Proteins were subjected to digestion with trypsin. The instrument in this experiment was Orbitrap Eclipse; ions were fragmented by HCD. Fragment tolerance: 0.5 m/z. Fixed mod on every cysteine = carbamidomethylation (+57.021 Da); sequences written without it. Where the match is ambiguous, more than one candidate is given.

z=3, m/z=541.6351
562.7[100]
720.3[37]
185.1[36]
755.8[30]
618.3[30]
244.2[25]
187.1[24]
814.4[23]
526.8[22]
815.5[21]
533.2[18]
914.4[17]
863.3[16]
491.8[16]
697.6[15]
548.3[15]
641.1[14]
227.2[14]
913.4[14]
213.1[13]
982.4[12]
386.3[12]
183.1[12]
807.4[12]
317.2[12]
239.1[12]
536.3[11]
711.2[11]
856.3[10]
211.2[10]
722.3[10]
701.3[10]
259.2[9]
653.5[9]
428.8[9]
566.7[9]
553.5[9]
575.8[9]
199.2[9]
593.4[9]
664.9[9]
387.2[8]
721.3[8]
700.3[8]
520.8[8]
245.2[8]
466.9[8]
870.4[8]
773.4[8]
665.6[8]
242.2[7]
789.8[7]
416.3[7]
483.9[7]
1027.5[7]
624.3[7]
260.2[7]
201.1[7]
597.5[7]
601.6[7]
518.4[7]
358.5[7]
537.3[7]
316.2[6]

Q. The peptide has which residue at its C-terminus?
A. Lysine, written K.

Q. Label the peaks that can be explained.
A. 562.7 = y10^2, 720.3 = y13^2, 185.1 = b2, 755.8 = y14^2, 618.3 = y11-H2O^2 or y11-NH3^2, 814.4 = y7, 526.8 = b10-H2O^2, 913.4 = y8, 317.2 = y3, 553.5 = y5, 700.3 = y6, 416.3 = y4

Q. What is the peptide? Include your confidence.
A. LAGEEPLVNFHVGLK
Match confidence: 99%

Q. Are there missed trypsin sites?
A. Zero.

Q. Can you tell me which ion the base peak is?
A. Assignment for m/z 562.7: y10^2, i.e. the last 10 residues (PLVNFHVGLK), charge 2+.

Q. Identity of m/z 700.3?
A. What appears at m/z 700.3 is y6, namely the last 6 residues (FHVGLK), charge 1+.